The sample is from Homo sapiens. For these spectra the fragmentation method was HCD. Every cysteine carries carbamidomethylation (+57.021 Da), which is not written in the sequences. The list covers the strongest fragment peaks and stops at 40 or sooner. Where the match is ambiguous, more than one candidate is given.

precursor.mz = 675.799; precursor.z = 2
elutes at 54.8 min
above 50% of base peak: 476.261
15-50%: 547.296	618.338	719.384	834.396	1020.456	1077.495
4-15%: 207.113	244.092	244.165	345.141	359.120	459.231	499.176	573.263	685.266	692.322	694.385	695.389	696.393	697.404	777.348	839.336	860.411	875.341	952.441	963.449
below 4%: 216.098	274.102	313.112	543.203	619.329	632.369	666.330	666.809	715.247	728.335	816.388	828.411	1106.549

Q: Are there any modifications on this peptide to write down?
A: No.

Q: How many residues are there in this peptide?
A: 14 amino acid residues.

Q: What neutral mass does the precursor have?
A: Neutral mass: 1349.583 Da; formula: (m/z − 1.00728) × 2.

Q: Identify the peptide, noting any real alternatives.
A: GDTGGEDTAAPGRF
P(correct): 0.99
Other contenders: n/a

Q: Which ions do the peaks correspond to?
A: 476.26 = y4; 547.30 = y5; 618.34 = y6; 719.38 = y7; 834.40 = y8; 963.45 = y9; 1020.46 = y10; 1077.50 = y11; 274.10 = b3; 875.34 = b10; 459.23 = y4-NH3; 816.39 = y8-H2O; 313.11 = b4-H2O; 499.18 = b6-H2O; 715.25 = b8-H2O; 216.10 = int. TGG; 244.09 = int. GGE; 345.14 = int. TGGE; 359.12 = int. GGED

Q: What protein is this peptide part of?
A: dCTP pyrophosphatase 1 (DCTPP1, Q9H773), residues 10 to 23.

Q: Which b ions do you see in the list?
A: b3 and b10.

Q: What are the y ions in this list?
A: y4, y5, y6, y7, y8, y9, y10 and y11.